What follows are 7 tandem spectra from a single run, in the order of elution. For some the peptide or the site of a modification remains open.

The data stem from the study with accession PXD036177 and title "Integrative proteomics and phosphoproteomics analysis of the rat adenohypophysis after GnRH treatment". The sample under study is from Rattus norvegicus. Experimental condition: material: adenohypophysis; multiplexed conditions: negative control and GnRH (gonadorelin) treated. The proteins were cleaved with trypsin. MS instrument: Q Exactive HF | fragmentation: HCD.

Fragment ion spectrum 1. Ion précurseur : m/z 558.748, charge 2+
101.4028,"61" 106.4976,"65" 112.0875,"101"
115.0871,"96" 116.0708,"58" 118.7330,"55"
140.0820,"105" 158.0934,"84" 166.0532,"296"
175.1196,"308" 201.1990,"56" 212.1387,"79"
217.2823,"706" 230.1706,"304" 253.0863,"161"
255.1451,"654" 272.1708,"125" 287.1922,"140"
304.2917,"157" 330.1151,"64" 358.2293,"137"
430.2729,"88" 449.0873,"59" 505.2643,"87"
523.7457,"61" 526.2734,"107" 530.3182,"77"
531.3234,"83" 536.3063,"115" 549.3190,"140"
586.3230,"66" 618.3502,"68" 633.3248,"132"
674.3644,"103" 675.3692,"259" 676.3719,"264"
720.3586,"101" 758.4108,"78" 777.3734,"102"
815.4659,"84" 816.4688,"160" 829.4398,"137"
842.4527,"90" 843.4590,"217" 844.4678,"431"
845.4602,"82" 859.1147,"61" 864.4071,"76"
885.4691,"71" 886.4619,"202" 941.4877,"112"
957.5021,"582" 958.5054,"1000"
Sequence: (tmt)-GSMQSGSSM(ox)
Chance of being right: 90%
Molecular formula: C39[13C]4H74N11[15N]O18S2
Monoisotopic mass: 1115.4790 Da
Neutral mass: 1115.481 Da
Specificity: one end was not made by the enzyme
Order taken from the database: S2-M3
Peak labels: 166.05 y1 | 230.17 tag ion | 253.09 y2 | 287.19 b1 | 505.26 b3 | 633.32 b4 | 720.36 b5 | 777.37 b6 | 864.41 b7

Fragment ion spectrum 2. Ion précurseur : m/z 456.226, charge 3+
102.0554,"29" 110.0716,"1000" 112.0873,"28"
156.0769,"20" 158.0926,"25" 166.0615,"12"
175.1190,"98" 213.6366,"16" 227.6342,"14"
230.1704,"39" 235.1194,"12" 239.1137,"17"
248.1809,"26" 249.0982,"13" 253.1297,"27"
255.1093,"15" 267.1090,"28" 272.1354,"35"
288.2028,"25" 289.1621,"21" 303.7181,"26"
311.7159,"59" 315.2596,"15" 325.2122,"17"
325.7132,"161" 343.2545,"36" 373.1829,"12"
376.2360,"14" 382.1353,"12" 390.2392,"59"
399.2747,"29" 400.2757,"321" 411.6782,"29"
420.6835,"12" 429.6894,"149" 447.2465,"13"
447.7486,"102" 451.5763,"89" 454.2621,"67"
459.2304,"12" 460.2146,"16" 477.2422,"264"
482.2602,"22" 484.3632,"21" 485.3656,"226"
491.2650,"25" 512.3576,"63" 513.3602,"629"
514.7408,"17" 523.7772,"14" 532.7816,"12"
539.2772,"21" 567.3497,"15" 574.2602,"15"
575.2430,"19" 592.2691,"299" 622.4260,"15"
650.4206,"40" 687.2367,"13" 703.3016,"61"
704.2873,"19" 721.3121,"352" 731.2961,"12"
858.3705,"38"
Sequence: (tmt)-SHLLNC(cam)C(cam)PH
Chance of being right: 25%
Runners-up: (tmt)-TC(cam)QAEGTTNR (prob. 10%)
Different peptides fit this precursor.
Neutral mass: 1365.656 Da
Peak labels for the leading candidate: 110.07 immonium H | 156.08 y1 | 227.63 b2++ | 230.17 tag ion | 235.12 y2-H2O | 253.13 y2 | 454.26 b2 | 567.35 b3 | 687.24 y5

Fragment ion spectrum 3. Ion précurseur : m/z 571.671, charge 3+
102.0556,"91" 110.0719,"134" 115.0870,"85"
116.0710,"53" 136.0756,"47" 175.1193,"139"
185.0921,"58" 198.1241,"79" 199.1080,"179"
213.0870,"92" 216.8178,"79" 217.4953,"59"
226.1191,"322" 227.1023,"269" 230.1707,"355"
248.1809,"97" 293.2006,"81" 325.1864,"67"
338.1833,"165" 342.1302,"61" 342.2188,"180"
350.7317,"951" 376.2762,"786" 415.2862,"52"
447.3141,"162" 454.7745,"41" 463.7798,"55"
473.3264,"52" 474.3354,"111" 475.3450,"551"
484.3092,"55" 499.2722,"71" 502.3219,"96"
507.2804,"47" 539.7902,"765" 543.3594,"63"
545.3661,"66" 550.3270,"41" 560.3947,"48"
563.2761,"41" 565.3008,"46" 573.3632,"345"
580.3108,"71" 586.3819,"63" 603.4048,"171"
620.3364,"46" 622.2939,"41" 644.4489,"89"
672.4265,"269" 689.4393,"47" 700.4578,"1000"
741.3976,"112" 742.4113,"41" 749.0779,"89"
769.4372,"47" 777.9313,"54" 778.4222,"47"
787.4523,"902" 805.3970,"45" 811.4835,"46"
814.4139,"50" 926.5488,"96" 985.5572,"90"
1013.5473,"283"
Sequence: K(tmt)GSAVDPEPQVK(tmt)
Chance of being right: 80%
Runners-up: (tmt)-KGSAVDPEPQVK(tmt) (prob. 20%)
The site of the modification is ambiguous.
Neutral mass: 1711.991 Da
Peak labels for the leading candidate: 102.06 immonium E | 185.09 internal DP-CO | 198.12 internal PQ-CO | 199.11 internal PE-CO | 213.09 internal DP | 226.12 internal PQ | 227.10 internal PE | 230.17 tag ion | 325.19 internal PQV | 342.13 internal DPE | 342.22 y4-NH3++ | 350.73 y4++ | 376.28 y1 | 415.29 b2 | 454.77 y6-H2O++ | 463.78 y6++ | 475.35 y2 | 484.31 b3-H2O | 502.32 b3 | 507.28 b8++ | 573.36 b4 | 586.38 y3-NH3 | 603.40 y3 | 672.43 b5 | 700.46 y4 | 769.44 b6-H2O | 787.45 b6 | 811.48 y5-H2O | 926.55 y6 | 985.56 a8 | 1013.55 b8

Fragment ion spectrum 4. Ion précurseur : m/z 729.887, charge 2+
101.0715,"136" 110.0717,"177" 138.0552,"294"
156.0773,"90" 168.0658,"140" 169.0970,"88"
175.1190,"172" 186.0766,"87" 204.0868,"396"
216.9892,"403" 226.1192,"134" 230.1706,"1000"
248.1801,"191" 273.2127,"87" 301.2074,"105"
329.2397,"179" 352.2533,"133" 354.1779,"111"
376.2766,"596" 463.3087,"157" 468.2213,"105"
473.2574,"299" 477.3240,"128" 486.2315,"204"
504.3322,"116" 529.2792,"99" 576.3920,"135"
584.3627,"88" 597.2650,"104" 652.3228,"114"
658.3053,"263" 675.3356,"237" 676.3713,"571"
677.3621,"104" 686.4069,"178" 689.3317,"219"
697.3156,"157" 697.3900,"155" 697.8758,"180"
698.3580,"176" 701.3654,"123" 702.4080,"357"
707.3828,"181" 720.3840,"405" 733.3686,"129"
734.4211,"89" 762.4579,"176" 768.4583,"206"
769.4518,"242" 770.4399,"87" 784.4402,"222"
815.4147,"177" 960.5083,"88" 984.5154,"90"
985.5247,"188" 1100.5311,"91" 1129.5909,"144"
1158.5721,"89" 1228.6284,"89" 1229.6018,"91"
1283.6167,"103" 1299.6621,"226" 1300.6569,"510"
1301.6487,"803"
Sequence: (tmt)-AMQDAEVSK(tmt) plus a sodium ion in place of a proton (+21.982 Da), site not determined
Chance of being right: 40%
Neutral mass: 1457.759 Da
Peak labels: 101.07 immonium Q | 230.17 tag ion | 273.21 a1 | 301.21 b1 | 376.28 y1 | 463.31 y2 | 658.31 b4-NH3 | 675.34 b4 | 784.44 y5 | 1158.57 y8

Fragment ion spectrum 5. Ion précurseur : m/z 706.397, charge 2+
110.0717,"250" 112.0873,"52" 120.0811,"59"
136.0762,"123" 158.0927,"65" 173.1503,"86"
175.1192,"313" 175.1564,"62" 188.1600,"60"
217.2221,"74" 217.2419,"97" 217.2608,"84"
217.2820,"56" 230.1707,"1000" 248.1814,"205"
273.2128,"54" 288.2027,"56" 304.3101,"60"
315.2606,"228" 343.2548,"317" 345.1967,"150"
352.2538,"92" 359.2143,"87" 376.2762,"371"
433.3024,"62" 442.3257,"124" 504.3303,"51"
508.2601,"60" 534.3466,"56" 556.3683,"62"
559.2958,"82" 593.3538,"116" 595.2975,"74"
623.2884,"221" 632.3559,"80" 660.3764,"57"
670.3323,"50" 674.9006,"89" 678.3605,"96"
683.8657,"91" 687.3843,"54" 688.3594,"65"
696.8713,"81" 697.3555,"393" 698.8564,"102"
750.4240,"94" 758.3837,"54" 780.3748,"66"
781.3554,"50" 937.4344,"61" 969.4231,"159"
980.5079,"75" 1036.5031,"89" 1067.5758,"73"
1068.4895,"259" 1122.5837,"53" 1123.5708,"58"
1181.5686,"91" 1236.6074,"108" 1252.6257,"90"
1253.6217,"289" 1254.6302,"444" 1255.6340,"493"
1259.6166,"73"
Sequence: (tmt)-DYSGQ(deam)GVVK(tmt)
Chance of being right: 65%
Neutral mass: 1410.779 Da
Peak labels: 136.08 immonium Y | 230.17 tag ion | 345.20 b1 | 376.28 y1 | 508.26 b2 | 595.30 b3 | 781.36 b5 | 937.43 b7 | 1036.50 b8 | 1067.58 y8

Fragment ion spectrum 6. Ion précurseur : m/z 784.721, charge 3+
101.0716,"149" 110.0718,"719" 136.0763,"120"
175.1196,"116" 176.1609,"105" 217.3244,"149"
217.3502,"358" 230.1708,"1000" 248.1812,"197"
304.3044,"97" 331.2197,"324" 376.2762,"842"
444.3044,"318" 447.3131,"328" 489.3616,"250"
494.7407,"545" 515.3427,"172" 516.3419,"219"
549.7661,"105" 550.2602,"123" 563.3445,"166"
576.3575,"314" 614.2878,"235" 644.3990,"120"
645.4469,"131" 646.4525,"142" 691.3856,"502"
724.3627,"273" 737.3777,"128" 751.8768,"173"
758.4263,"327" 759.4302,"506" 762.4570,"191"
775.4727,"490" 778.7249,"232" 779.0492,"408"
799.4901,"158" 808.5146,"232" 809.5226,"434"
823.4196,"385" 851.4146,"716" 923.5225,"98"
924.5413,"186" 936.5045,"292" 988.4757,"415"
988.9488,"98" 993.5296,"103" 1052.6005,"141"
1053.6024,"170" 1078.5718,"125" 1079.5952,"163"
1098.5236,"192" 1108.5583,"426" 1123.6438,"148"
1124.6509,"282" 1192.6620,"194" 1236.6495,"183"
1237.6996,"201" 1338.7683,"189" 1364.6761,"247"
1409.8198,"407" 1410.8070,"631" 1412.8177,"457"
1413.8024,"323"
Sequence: not identified
Neutral mass: 2351.141 Da

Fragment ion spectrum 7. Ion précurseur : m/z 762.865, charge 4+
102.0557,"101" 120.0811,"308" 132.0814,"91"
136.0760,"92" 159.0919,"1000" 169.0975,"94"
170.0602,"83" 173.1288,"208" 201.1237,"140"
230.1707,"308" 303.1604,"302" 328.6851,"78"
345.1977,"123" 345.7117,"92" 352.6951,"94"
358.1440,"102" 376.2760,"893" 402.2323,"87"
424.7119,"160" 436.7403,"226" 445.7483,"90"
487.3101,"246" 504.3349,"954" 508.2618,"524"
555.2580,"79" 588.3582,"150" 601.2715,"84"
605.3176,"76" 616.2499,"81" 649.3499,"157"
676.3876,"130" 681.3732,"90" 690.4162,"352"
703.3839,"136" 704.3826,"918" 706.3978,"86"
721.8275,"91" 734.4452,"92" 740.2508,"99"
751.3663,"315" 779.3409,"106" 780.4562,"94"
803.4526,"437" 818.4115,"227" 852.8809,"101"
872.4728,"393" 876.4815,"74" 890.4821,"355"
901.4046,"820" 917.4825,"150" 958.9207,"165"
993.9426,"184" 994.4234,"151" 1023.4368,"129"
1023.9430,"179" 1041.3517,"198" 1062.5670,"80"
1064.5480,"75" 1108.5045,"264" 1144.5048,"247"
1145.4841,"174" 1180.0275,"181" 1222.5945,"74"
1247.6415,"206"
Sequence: (tmt)-DYPVVSIEDPFDQDDWDAWQK(tmt) with a sodium ion in place of a proton (+21.982 Da) (unlocalised)
Chance of being right: 90%
Neutral mass: 3047.431 Da
Peak labels: 102.06 immonium E | 120.08 immonium F | 136.08 immonium Y | 159.09 immonium W | 173.13 internal SI-CO | 201.12 internal SI | 230.17 tag ion | 345.20 b1 | 345.71 y3++ | 376.28 y1 | 487.31 y2-NH3 | 504.33 y2 | 508.26 b2 | 605.32 b3 | 676.39 a4 | 690.42 y3 | 704.38 b4 | 721.83 y9++ | 740.25 internal PFDQD(na)D | 779.34 y10++ | 803.45 b5 | 852.88 y11++ | 872.47 b6-H2O | 876.48 y5 | 890.48 b6 | 901.40 y12++ | 958.92 y13++ | 1023.44 y14++ | 1023.94 y14++ isotope | 1062.57 y6 | 1247.64 b9